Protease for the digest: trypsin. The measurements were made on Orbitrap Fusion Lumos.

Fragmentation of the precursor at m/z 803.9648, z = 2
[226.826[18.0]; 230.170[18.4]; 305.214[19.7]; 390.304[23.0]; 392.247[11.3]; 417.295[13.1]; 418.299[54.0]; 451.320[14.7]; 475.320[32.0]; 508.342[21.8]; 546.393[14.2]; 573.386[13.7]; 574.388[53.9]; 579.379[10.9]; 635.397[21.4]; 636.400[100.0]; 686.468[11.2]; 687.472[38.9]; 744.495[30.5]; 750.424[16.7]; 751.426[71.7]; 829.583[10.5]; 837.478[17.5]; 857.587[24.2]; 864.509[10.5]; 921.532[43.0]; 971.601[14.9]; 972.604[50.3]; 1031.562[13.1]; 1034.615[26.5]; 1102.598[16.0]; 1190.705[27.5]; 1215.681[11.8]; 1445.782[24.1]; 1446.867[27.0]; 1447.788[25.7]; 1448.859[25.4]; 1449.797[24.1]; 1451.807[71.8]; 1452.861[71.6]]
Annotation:
* 305.21 = cleaved tag
* 392.25 = b1
* 837.48 = b6
* 1031.56 = y11
* 1102.60 = y12
* 1215.68 = y13
Ranked matches:
- (+304.21)-SIAGGFPLAGVTGR, probability 90%
Modified residues: a TMTpro tag on the N-terminus; Chemical formula: C66[13C]7H120N18[15N]2O20; Cleavages seen: 4 of 13; Neutral mass: 1605.915 Da; Residues the ladder does not order: G4-F6, P7-R14